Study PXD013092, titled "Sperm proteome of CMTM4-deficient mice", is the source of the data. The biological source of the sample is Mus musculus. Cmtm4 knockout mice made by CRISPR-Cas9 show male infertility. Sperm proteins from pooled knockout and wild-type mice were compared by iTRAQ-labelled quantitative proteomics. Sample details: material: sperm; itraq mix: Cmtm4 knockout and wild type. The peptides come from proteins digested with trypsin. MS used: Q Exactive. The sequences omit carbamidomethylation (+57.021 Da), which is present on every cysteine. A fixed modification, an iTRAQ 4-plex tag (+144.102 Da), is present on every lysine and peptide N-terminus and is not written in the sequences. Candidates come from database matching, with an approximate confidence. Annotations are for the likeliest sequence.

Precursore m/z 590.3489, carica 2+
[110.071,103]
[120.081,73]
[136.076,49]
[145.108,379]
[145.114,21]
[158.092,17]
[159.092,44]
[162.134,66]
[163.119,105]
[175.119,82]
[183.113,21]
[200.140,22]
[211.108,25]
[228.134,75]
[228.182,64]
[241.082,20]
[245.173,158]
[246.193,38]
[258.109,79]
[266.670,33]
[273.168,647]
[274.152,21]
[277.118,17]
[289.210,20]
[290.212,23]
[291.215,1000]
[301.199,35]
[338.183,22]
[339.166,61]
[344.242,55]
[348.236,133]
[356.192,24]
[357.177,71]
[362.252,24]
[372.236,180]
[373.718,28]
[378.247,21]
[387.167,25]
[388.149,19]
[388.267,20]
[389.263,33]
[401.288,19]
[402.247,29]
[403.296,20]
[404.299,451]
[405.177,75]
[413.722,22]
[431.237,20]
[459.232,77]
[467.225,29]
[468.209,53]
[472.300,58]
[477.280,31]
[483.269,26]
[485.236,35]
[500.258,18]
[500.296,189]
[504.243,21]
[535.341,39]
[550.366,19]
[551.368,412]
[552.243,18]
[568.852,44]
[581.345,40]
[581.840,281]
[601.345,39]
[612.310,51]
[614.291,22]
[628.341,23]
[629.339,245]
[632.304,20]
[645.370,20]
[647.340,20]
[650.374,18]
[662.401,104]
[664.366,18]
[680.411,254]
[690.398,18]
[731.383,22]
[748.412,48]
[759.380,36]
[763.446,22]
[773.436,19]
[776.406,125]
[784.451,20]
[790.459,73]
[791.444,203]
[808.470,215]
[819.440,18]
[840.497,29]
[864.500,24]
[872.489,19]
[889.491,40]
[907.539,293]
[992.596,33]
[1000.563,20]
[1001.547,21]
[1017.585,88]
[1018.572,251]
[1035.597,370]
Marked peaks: [(291.215, "y_1 +K"), (404.299, "y_2 +L"), (551.368, "y_3 +F"), (680.411, "y_4 +E"), (808.470, "y_5 +Q"), (907.539, "y_6 +V"), (273.168, "b_1 +Q"), (372.236, "b_2 +V"), (500.296, "b_3 +Q"), (629.339, "b_4 +E"), (776.406, "b_5 +F"), (889.491, "b_6 +L"), (662.401, "y_4-H2O"), (790.459, "y_5-H2O"), (791.444, "y_5-NH3"), (483.269, "b_3-NH3"), (612.310, "b_4-NH3"), (759.380, "b_5-NH3"), (245.173, "a_1"), (344.242, "a_2"), (472.300, "a_3"), (601.345, "a_4"), (748.412, "a_5"), (581.345, "p-H2O++"), (581.840, "p-NH3++"), (200.140, "int. VQ-CO"), (228.134, "int. VQ"), (258.109, "int. QE"), (277.118, "int. EF"), (339.166, "int. VQE-H2O"), (357.177, "int. VQE"), (387.167, "int. QEF-H2O"), (405.177, "int. QEF"), (504.243, "int. VQEF"), (120.081, "imm F"), (145.108, "cleaved tag")]
Shortlist:
* QVQEFLK	99%
Chemical formula: C49[13C]6H90N12[15N]2O14 | Cleavages seen: 6 of 6 | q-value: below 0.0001 | From protein: Protein disulfide-isomerase A4 (Pdia4, P08003) | Residues: 288-294 | Measured neutral mass: 1178.683 Da | Residues the ladder does not order: none